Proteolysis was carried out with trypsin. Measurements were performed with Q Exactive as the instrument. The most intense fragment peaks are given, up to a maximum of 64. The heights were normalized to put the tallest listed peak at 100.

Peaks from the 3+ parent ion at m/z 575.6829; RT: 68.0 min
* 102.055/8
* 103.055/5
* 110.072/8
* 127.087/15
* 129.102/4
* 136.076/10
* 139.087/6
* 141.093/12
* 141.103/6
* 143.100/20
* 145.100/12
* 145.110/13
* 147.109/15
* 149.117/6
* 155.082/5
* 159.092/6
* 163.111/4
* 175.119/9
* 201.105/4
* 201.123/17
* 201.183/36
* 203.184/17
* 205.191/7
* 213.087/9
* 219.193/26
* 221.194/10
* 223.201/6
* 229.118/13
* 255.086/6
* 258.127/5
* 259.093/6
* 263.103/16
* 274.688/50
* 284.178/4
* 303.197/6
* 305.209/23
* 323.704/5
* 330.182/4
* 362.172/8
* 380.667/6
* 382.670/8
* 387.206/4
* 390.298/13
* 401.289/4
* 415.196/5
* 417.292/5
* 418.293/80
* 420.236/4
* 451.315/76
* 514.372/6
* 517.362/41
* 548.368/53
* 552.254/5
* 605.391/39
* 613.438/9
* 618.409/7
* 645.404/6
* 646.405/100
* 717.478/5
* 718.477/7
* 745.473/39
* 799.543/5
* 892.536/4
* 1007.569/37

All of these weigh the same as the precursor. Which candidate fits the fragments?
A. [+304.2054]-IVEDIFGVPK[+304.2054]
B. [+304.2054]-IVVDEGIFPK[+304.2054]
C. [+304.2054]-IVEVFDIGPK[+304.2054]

Choice C, [+304.2054]-IVEVFDIGPK[+304.2054].

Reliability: 99%
Annotated peaks: 102.055 imm E | 127.087 int(GP-CO) | 155.082 int(GP) | 201.123 int(VE-CO) | 229.118 int(VE) | 263.103 int(FD) | 274.688 y2 2+ | 303.197 y3 2+ | 305.209 tag ion | 362.172 int(VFD) | 390.298 a1 | 418.293 b1 | 451.315 y1 | 517.362 b2 | 548.368 y2 | 605.391 y3 | 618.409 a3 | 646.405 b3 | 717.478 a4 | 718.477 y4 | 745.473 b4 | 892.536 b5 | 1007.569 b6